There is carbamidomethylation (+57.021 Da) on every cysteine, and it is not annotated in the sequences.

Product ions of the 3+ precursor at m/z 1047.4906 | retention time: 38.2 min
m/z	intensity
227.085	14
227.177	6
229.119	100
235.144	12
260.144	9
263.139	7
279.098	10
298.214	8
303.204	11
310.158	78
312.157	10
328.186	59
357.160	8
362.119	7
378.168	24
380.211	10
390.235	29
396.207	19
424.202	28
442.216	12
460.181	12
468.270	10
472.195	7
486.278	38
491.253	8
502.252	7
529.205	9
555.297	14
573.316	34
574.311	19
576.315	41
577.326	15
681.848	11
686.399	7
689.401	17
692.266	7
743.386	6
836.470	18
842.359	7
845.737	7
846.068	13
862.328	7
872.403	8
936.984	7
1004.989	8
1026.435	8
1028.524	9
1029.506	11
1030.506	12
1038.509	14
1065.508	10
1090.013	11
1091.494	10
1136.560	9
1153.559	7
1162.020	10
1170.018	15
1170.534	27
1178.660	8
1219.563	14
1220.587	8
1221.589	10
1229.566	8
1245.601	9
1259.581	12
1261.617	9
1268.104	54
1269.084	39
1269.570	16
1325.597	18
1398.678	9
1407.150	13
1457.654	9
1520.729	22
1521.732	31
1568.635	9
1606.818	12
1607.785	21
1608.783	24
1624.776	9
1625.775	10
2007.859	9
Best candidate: DIVYDPVCGDANEEEEKNNLFIWSVGK (high)
PTMs: only the fixed ones
Precursor mass error: +1.8 ppm
Bond coverage: 12 of 26
Ion assignments: 229.119 (b2), 303.204 (y3), 312.157 (internal-DPV), 328.186 (b3), 357.160 (internal-PVC), 378.168 (internal-VYD), 390.235 (y4), 491.253 (b4), 529.205 (internal-PVCGD), 576.315 (y5), 689.401 (y6), 836.470 (y7), 1090.013 (y19++), 1170.018 (y20++), 1219.563 (y21++), 1259.581 (y22-NH3++), 1268.104 (y22++), 1325.597 (y23++), 1407.150 (y24++)

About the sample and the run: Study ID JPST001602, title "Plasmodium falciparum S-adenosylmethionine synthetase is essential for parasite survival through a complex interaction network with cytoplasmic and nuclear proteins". Recorded for this sample: organism: Plasmodium falciparum; strain: NF54; extract: streptavidin pull-down of biotinylated proteins; method: nanoLC-MS/MS Orbitrap Exploris 480 DDA positive mode. The digest was prepared with trypsin. Fragmentation: HCD.